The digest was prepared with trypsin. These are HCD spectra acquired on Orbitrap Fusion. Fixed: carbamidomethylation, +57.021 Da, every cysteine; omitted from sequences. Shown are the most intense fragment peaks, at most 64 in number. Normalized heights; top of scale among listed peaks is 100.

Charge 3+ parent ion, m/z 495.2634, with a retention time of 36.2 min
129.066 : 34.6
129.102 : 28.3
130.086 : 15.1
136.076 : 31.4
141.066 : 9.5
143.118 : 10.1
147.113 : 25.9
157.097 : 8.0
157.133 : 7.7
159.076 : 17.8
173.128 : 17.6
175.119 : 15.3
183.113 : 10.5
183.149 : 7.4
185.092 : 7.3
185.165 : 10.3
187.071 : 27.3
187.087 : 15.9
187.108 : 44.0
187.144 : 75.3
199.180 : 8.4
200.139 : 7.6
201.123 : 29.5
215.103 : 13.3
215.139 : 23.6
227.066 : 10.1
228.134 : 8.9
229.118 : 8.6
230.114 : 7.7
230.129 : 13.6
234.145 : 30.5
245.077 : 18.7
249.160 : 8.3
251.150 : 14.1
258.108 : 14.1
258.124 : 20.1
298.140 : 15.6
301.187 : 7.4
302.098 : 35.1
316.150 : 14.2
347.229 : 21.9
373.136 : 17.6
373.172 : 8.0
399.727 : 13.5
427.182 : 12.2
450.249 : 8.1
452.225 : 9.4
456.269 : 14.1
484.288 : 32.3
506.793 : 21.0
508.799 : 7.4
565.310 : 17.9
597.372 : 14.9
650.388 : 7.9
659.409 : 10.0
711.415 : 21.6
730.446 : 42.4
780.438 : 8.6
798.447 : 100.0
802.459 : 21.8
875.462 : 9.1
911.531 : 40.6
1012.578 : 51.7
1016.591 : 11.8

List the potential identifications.
- AGEDVTLSNLHLSK (very high, 99%)

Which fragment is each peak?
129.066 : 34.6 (b2)
129.102 : 28.3 (y1-H2O)
130.086 : 15.1 (y1-NH3)
136.076 : 31.4 (?)
141.066 : 9.5 (?)
143.118 : 10.1 (?)
147.113 : 25.9 (y1)
157.097 : 8.0 (?)
157.133 : 7.7 (?)
159.076 : 17.8 (?)
173.128 : 17.6 (?)
175.119 : 15.3 (?)
183.113 : 10.5 (?)
183.149 : 7.4 (?)
185.092 : 7.3 (?)
185.165 : 10.3 (?)
187.071 : 27.3 (?)
187.087 : 15.9 (?)
187.108 : 44.0 (?)
187.144 : 75.3 (?)
199.180 : 8.4 (?)
200.139 : 7.6 (?)
201.123 : 29.5 (?)
215.103 : 13.3 (?)
215.139 : 23.6 (?)
227.066 : 10.1 (?)
228.134 : 8.9 (?)
229.118 : 8.6 (?)
230.114 : 7.7 (a3)
230.129 : 13.6 (?)
234.145 : 30.5 (y2)
245.077 : 18.7 (?)
249.160 : 8.3 (?)
251.150 : 14.1 (?)
258.108 : 14.1 (b3)
258.124 : 20.1 (?)
298.140 : 15.6 (internal DVT-H2O)
301.187 : 7.4 (?)
302.098 : 35.1 (internal GED)
316.150 : 14.2 (internal DVT)
347.229 : 21.9 (y3)
373.136 : 17.6 (b4)
373.172 : 8.0 (?)
399.727 : 13.5 (y7^2)
427.182 : 12.2 (?)
450.249 : 8.1 (?)
452.225 : 9.4 (internal SNLH)
456.269 : 14.1 (y8^2)
484.288 : 32.3 (y4)
506.793 : 21.0 (y9^2)
508.799 : 7.4 (?)
565.310 : 17.9 (?)
597.372 : 14.9 (y5)
650.388 : 7.9 (?)
659.409 : 10.0 (?)
711.415 : 21.6 (y6)
730.446 : 42.4 (?)
780.438 : 8.6 (y7-H2O)
798.447 : 100.0 (y7)
802.459 : 21.8 (?)
875.462 : 9.1 (?)
911.531 : 40.6 (y8)
1012.578 : 51.7 (y9)
1016.591 : 11.8 (?)

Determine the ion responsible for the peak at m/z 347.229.
m/z 347.229 = y3; the last 3 residues (LSK), charge 1+.

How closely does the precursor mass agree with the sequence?
With a calculated m/z of 495.2632, the error comes to +0.4 ppm.

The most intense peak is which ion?
m/z 798.447 is identified as y7, representing the last 7 residues (SNLHLSK), charge 1+.